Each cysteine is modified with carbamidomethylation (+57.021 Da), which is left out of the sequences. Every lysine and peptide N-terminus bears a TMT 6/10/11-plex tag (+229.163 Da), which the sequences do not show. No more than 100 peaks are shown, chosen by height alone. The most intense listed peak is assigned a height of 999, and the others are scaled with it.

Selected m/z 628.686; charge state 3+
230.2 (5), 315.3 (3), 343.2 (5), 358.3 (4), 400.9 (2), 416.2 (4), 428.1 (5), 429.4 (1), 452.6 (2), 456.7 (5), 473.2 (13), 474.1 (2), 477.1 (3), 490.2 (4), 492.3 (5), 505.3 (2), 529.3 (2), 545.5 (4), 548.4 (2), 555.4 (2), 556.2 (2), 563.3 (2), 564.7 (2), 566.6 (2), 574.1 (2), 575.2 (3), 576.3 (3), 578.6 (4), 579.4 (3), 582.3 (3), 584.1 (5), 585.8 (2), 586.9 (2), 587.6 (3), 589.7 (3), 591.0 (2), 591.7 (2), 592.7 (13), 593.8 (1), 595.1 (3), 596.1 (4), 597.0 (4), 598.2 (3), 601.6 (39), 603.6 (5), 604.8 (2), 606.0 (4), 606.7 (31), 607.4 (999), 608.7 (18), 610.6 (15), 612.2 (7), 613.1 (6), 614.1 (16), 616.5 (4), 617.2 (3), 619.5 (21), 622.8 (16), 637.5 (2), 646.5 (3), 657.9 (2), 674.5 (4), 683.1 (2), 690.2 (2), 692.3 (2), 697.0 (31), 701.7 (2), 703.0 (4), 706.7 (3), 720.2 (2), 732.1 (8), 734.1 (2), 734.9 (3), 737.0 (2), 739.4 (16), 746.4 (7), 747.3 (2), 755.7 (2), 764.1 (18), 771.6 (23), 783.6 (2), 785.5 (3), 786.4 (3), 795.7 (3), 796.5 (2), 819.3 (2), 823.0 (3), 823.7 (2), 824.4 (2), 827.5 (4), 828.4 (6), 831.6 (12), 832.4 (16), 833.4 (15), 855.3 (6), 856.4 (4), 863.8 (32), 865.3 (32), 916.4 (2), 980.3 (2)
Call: unassigned
Neutral mass: 1883.036 Da

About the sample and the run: The analysed material came from Saccharomyces cerevisiae. Yeast proteome changes during the heat shock response were quantified with TMT 2-plex labelling to assess the precision of peptide-level quantitation using multinotch MS3. Each labelled mix combines two conditions, was fractionated by basic-pH reversed-phase chromatography, and was analysed as a series of fractions; three such experiments were run. Fragment masses are of low resolution, good to about 0.5 m/z.